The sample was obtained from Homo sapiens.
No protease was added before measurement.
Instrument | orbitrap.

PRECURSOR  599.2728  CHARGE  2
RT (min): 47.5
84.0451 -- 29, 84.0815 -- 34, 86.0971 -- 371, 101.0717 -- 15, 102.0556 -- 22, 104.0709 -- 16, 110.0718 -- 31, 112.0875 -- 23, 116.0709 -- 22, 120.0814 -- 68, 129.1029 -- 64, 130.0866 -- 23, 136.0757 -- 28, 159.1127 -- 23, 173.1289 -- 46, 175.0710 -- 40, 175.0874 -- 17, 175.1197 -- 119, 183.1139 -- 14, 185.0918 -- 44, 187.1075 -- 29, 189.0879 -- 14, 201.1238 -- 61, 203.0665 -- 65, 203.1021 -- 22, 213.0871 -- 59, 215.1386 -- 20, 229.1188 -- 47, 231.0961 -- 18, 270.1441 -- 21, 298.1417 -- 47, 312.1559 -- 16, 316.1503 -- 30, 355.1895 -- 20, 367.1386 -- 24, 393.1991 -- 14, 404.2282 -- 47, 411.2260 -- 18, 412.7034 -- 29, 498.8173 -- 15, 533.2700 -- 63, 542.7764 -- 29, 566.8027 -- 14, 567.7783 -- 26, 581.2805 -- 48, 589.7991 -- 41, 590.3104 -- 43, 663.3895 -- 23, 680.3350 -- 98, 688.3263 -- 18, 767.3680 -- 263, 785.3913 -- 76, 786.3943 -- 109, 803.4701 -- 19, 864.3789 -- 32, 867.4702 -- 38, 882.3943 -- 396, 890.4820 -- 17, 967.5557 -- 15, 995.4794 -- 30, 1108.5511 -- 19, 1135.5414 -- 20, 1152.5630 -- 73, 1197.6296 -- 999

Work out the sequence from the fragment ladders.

At charge 2+, a precursor m/z of 599.2728 gives a neutral mass of 1196.531 Da.

The y-ion series, read from the C-terminus, with a start of 19.018 (water plus a proton):
y1 175.1197: +156.1019 = R
y3 404.2282: +229.1085 = a gap, perhaps Q + T
y4 533.2700: +129.0418 = E
y5 680.3350: +147.0650 = F
y6 767.3680: +87.0330 = S
y7 882.3943: +115.0263 = D
y8 995.4794: +113.0851 = L/I
Step from the last y ion to MH+: 202.06 = a gap, perhaps A + M, or C + V, or D + S

b fragments, read from the N-terminus, starting with one proton (1.007):
b2 203.0665: +202.0592 = a gap, perhaps A + M, or C + V, or D + S
b3 316.1503: +113.0838 = L/I

Together the steps give {202.0592}LDSFE{229.1085}R, with each open stretch written as its mass. Each L may be isoleucine.

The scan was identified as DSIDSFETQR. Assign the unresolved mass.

- DS: calculated 202.059, observed 202.0592
- TQ: calculated 229.106, observed 229.1085
Peptide mass: 1196.531 Da (calculated).

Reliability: confident
What each peak is:
m/z 84.0451: imm E-H2O
m/z 86.0971: imm L/I
m/z 101.0717: imm Q
m/z 102.0556: imm E
m/z 112.0875: imm R-NH3
m/z 120.0814: imm F
m/z 175.0710: a2
m/z 175.1197: y1
m/z 203.0665: b2
m/z 298.1417: b3-H2O
m/z 316.1503: b3
m/z 404.2282: y3
m/z 533.2700: y4
m/z 680.3350: y5
m/z 767.3680: y6
m/z 864.3789: y7-H2O
m/z 882.3943: y7
m/z 995.4794: y8